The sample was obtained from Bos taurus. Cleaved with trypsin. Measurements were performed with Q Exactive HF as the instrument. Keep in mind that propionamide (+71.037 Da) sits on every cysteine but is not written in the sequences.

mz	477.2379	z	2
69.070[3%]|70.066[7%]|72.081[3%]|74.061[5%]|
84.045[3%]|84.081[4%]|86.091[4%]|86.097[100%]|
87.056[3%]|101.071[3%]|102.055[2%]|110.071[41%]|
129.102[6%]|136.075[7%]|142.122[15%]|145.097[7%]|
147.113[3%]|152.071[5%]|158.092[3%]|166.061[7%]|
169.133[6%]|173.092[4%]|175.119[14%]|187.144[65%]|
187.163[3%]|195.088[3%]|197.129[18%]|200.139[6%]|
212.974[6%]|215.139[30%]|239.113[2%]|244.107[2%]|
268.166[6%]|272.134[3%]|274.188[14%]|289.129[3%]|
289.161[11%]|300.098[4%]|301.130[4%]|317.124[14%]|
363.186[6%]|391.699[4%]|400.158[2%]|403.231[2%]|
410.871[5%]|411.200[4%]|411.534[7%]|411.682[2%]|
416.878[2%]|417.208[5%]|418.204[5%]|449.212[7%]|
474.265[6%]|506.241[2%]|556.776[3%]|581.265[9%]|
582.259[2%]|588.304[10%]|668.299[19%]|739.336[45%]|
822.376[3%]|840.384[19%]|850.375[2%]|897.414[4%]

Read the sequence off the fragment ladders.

The 2+ precursor at m/z 477.2379 corresponds to a neutral mass of 952.461 Da.

Take water plus a proton (19.018) as the start and read the y series from the C-terminus:
y1 175.119: +156.101 = R
y2 289.161: +114.042 = N
y3 418.204: +129.043 = E
y4 581.265: +163.061 = Y
y5 668.299: +87.034 = S
y6 739.336: +71.037 = A
y7 840.384: +101.048 = T
Between the last y ion and the whole peptide (MH+): 113.08 = L/I

The spectrum is assigned to ITASYENR, calculated mass 952.461 Da. The masses do not tell L from I, so that choice is not read from the ladders.

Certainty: 99%
Peak labels: 74.061 [Imm-T] | 84.045 [Imm-E-H2O] | 86.097 [Imm-L/I] | 87.056 [Imm-N] | 102.055 [Imm-E] | 136.075 [Imm-Y] | 145.097 [int TA-CO] | 158.092 [y1-NH3] | 173.092 [int TA] | 175.119 [y1] | 187.144 [a2] | 197.129 [b2-H2O] | 215.139 [b2] | 268.166 [b3-H2O] | 272.134 [y2-NH3] | 289.161 [y2] | 418.204 [y3] | 581.265 [y4] | 668.299 [y5] | 739.336 [y6] | 822.376 [y7-H2O] | 840.384 [y7]